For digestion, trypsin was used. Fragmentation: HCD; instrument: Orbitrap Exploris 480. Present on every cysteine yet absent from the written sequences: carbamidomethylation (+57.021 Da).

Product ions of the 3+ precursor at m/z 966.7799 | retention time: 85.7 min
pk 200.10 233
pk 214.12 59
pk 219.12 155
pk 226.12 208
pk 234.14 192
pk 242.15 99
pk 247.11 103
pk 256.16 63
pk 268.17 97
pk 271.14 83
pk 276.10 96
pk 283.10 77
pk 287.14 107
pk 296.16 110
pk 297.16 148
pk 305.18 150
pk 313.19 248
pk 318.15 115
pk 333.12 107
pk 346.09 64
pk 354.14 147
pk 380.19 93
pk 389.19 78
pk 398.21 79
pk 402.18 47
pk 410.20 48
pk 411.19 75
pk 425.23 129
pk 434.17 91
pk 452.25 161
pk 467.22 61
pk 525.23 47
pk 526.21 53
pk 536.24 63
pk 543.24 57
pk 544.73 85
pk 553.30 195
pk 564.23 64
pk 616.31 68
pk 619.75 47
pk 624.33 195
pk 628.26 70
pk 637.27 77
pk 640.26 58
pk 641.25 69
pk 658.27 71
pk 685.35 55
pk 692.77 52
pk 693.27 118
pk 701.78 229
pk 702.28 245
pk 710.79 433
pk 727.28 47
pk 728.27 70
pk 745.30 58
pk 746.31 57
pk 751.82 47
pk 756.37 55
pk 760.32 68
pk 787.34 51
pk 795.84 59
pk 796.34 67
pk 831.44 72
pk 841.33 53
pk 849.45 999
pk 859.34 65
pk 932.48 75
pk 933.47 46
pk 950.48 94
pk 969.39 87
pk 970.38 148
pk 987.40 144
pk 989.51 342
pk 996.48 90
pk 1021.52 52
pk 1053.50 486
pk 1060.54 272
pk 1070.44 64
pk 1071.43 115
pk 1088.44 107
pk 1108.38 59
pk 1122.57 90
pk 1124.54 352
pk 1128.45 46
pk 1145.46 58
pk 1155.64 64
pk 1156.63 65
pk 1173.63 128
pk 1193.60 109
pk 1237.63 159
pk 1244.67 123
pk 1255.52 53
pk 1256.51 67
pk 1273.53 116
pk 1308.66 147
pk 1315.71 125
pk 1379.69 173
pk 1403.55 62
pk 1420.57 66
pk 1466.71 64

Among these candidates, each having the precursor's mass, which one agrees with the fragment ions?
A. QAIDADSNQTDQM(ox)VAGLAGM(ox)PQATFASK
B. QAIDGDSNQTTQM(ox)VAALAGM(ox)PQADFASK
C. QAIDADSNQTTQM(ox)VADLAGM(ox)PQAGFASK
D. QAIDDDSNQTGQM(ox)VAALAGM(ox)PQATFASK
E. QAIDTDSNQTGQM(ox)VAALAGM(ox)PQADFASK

D fits best. Ion types: b and y; matched: 13 for A, 5 for B, 6 for C, 24 for D and 5 for E.

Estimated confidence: high, 99%
Assignments: 200.10 = b2, 219.12 = internal-M(ox)V-CO, 226.12 = internal-PQ, 234.14 = y2, 242.15 = internal-VAA, 247.11 = internal-M(ox)V, 256.16 = internal-AAL, 276.10 = internal-QM(ox), 287.14 = internal-QTG, 296.16 = b3-NH3, 297.16 = internal-PQA, 305.18 = y3, 313.19 = b3, 318.15 = internal-M(ox)VA, 333.12 = internal-GQM(ox), 346.09 = internal-DDD, 389.19 = internal-M(ox)VAA, 410.20 = b4-H2O, 411.19 = b4-NH3, 425.23 = y8(2+), 434.17 = internal-TGQM(ox), 452.25 = y4, 525.23 = b5-H2O, 526.21 = b5-NH3, 543.24 = b5, 553.30 = y5, 616.31 = internal-PQATFA, 624.33 = y6, 640.26 = b6-H2O, 641.25 = b6-NH3, 658.27 = b6, 727.28 = b7-H2O, 728.27 = b7-NH3, 745.30 = b7, 831.44 = y8-H2O, 841.33 = b8-H2O, 849.45 = y8, 859.34 = b8, 932.48 = y9-CH4SO, 969.39 = b9-H2O, 970.38 = b9-NH3, 987.40 = b9, 989.51 = y10-CH4SO, 996.48 = y9, 1053.50 = y10, 1060.54 = y11-CH4SO, 1070.44 = b10-H2O, 1071.43 = b10-NH3, 1088.44 = b10, 1124.54 = y11, 1128.45 = b11-NH3, 1145.46 = b11, 1173.63 = y12-CH4SO, 1237.63 = y12, 1244.67 = y13-CH4SO, 1255.52 = b12-H2O, 1256.51 = b12-NH3, 1273.53 = b12, 1308.66 = y13, 1315.71 = y14-CH4SO, 1379.69 = y14, 1403.55 = b13-NH3, 1420.57 = b13